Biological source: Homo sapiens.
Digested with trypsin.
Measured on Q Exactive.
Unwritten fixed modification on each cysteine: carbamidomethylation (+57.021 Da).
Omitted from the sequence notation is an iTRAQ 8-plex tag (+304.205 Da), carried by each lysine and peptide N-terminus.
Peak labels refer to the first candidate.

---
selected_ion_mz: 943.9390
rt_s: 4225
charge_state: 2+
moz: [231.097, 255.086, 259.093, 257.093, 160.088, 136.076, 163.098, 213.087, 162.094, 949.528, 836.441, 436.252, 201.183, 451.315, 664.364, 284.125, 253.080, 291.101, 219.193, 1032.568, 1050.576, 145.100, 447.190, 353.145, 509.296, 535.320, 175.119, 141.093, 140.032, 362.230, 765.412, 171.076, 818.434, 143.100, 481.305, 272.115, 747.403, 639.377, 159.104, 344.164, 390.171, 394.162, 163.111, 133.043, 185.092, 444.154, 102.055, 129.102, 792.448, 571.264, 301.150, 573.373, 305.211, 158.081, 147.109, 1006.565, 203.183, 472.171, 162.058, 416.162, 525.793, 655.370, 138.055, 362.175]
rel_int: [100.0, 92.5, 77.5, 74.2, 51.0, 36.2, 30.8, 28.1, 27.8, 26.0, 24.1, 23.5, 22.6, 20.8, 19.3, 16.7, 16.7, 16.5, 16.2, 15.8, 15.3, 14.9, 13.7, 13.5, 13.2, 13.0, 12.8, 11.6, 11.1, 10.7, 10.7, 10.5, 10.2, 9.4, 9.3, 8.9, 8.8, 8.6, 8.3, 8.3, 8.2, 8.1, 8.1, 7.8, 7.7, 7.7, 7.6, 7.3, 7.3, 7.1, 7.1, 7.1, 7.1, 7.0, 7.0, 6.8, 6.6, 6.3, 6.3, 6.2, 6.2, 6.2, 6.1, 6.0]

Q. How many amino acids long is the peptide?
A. The peptide has 14 residues.

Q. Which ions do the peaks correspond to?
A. y2 +PD 231.097 | y3 +Y 394.162 | b1 +M 436.252 | b2 +V 535.320 | b3 +E 664.364 | b4 +T 765.412 | b5 +A 836.441 | b6 +L 949.528 | b7 +T 1050.576 | y2-H2O 213.087 | b4-H2O 747.403 | b5-H2O 818.434 | b7-H2O 1032.568 | int. PDA 284.125 | int. PDAC 444.154 | Imm-E 102.055 | Imm-C(cam) 133.043 | Imm-Y 136.076 | cleaved tag 305.211

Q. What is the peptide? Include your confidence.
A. MVETALTPDACYPD
Match probability: 0.99